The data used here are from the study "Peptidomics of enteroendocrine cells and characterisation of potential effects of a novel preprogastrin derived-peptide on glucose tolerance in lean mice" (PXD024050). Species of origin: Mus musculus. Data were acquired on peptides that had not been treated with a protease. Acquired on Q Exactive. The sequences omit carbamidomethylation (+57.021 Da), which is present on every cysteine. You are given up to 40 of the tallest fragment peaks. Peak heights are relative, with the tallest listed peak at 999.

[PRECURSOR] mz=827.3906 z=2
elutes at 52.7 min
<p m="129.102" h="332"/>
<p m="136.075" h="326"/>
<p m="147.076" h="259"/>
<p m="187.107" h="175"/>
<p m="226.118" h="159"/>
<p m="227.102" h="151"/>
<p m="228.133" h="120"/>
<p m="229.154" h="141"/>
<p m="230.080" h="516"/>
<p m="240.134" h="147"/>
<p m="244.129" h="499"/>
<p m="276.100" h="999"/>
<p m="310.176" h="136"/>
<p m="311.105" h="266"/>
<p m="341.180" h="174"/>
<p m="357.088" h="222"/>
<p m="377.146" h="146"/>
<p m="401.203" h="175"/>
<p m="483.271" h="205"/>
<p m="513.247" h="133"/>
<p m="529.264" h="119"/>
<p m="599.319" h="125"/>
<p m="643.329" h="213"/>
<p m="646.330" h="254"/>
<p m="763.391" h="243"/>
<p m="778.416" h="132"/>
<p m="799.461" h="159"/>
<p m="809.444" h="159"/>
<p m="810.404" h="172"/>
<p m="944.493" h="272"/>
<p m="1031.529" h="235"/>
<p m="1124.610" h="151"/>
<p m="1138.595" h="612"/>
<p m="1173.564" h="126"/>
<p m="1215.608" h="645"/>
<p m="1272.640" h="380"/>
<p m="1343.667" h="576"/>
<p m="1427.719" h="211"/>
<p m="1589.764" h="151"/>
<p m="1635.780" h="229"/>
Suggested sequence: YM[+15.9949]AGPSSGQIYGPGPR, probability 0.90
Mods: oxidation on M2; Calculated mass: 1652.7617 Da; Precursor mass error: +3.0 ppm; Intensity explained: 41%; Protein match: Lipoma-preferred partner homolog (Lpp, Q8BFW7); Protein positions: 235-250; Species: Mus musculus; Measured neutral mass: 1652.767 Da; Order not fixed by the main ion series: Y1-M2, P5-S6, G8-I10, G12-R16
Identified fragments:
  136.075 immonium Y
  226.118 AGP internal
  276.100 M[+15.9949]AG internal
  311.105 b2+
  483.271 y5+
  646.330 y6+
  944.493 y9+
  1031.529 y10+
  1215.608 y12+
  1272.640 y13+
  1343.667 y14+